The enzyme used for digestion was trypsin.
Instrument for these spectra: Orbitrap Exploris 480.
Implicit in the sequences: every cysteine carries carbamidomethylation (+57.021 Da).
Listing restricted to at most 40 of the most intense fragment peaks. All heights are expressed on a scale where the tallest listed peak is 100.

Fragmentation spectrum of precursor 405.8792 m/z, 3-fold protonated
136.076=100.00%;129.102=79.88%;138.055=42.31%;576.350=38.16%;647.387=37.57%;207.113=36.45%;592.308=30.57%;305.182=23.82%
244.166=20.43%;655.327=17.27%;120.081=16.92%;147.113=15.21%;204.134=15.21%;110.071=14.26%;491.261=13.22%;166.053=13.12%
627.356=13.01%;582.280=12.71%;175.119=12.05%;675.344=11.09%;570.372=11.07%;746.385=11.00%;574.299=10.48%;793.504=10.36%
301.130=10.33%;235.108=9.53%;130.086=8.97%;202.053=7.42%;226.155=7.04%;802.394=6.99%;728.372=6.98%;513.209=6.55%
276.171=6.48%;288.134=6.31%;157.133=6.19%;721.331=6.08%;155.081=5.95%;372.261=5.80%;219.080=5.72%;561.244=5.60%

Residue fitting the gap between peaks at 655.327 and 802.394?
It works out to 147.067, which fits phenylalanine (F) (residue mass 147.068).

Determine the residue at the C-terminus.
That is arginine (R).

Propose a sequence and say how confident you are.
ITQAFGGAGHTR, probability 99%

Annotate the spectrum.
110.071 (immonium H); 120.081 (immonium F); 175.119 (y(1)); 207.113 (y(3)++); 276.171 (y(2)); 655.327 (y(7)); 675.344 (b(7)); 728.372 (b(8)-H2O); 746.385 (b(8)); 802.394 (y(8))

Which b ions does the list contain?
b7 and b8.

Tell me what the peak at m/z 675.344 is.
The identity of the m/z 675.344 peak is b(7): the first 7 residues (ITQAFGG), charge 1+.

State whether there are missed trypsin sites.
The peptide contains none.

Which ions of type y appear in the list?
y1, y2, y3, y7 and y8.